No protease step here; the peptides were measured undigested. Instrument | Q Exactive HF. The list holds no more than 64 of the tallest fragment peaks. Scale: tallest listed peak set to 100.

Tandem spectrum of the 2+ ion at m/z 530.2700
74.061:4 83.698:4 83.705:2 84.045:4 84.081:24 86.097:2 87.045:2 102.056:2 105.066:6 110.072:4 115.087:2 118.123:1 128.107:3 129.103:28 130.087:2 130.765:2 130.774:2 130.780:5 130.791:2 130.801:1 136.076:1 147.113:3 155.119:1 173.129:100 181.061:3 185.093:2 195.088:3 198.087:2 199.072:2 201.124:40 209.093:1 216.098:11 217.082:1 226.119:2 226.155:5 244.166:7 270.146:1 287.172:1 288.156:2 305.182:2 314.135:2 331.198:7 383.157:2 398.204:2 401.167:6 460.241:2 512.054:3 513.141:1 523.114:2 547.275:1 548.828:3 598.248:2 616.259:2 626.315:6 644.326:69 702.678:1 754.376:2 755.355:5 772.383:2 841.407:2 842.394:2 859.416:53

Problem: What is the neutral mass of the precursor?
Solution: Subtract 1.00728 from the m/z and multiply the result by 2: 1058.525 Da.

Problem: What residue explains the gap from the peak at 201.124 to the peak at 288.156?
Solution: The two peaks differ by 87.032; this matches serine (S), residue mass 87.032.

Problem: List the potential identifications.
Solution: TVSQPSESPK [very high]

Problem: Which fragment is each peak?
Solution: 74.06 [a(1)], 84.05 [E-H2O immonium], 84.08 [K-NH3 immonium], 102.06 [E immonium], 129.10 [y(1)-H2O], 130.09 [y(1)-NH3], 147.11 [y(1)], 173.13 [a(2)], 185.09 [internal-PS], 198.09 [internal-SQ-H2O], 199.07 [internal-SE-H2O], 201.12 [b(2)], 216.10 [internal-SQ], 217.08 [internal-SE], 226.12 [internal-QP], 226.16 [y(2)-H2O], 244.17 [y(2)], 270.15 [b(3)-H2O], 288.16 [b(3)], 314.14 [internal-PSE], 331.20 [y(3)], 398.20 [b(4)-H2O], 401.17 [internal-PSES], 460.24 [y(4)], 547.28 [y(5)], 626.32 [y(6)-H2O], 644.33 [y(6)], 754.38 [y(7)-H2O], 755.36 [y(7)-NH3], 772.38 [y(7)], 841.41 [y(8)-H2O], 842.39 [y(8)-NH3], 859.42 [y(8)]

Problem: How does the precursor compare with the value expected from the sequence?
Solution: The calculated m/z equals 530.2695; accordingly, the error equals +1.0 ppm.

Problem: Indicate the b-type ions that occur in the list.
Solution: b2 and b3.